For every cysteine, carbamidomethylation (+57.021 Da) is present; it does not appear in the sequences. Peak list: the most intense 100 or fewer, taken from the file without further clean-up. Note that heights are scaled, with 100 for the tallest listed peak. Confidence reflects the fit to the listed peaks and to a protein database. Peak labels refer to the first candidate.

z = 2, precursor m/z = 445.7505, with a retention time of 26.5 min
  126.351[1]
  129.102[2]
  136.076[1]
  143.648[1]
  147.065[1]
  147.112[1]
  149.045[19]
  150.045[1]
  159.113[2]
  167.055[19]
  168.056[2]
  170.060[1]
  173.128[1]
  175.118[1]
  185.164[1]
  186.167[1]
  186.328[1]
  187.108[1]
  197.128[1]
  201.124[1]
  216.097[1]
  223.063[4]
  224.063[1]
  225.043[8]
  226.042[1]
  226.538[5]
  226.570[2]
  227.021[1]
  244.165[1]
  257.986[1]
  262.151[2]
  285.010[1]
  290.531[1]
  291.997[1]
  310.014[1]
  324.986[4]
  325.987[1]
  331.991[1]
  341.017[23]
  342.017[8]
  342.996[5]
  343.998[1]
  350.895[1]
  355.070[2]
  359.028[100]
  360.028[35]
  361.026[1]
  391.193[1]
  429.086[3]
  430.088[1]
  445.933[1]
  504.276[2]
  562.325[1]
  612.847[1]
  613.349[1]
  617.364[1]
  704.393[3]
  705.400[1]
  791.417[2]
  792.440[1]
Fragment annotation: 175.118 is y1 +R | 262.151 is y2 +S | 391.193 is y3 +E | 504.276 is y4 +L | 617.364 is y5 +I | 704.393 is y6 +S | 791.417 is y7 +S | 187.108 is b2 +VS | 159.113 is a2 | 705.400 is y6 13C
Best candidate: VSSILESR (probable, 85%)
Modified residues: none
Calculated monoisotopic mass: 889.4869 Da
Explained intensity: 5%
Bond coverage: 7 of 7
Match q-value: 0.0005
Observed mass: 889.486 Da
Order not fixed by the main ion series: none

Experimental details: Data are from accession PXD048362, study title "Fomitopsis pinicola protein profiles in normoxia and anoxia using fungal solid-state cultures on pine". The sample derives from Fomitopsis pinicola. Protein cleavage by trypsin. Data acquired on Orbitrap Exploris 480.